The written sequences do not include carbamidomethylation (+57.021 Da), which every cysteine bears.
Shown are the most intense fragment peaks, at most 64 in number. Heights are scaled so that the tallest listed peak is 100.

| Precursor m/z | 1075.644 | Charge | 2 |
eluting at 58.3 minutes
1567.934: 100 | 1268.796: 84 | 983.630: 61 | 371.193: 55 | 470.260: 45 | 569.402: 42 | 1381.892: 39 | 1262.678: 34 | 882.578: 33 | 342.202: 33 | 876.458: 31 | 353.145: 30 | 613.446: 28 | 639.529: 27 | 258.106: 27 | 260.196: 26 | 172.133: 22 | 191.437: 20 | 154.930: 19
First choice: LLDAAVADLATITGQKPIVLK (prob. 0.90)
PTMs: none | Matched intensity: 63% | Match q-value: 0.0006 | Protein: Large ribosomal subunit protein uL5 (rplE, E6MHL4) | Location: 46-66 | Measured neutral mass: 2149.273 Da | Residues whose order the peaks leave open: L1-D3, A4-V6, A7-D8, A10-I12, G14-K16, P17-V19, L20-K21
Peak annotations:
1567.934: 100 y15 | 1268.796: 84 y12 | 983.630: 61 y9 | 371.193: 55 internal-LDAA | 470.260: 45 unknown | 569.402: 42 y5 | 1381.892: 39 y13 | 1262.678: 34 unknown | 882.578: 33 y8 | 342.202: 33 b3 | 876.458: 31 unknown | 353.145: 30 unknown | 613.446: 28 unknown | 639.529: 27 unknown | 258.106: 27 unknown | 260.196: 26 y2 | 172.133: 22 unknown | 191.437: 20 unknown | 154.930: 19 unknown

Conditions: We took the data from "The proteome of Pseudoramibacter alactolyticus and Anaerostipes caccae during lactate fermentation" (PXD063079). Species in the dataset: Anaerostipes caccae and Pseudoramibacter alactolyticus. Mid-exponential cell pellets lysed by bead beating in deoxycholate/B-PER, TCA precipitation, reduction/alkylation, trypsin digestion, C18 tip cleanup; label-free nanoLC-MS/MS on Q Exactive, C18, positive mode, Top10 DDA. Sample details: material: cells; time: mid-exponential phase. Protein cleavage by trypsin. The spectra come from Q Exactive, and fragmentation was by HCD.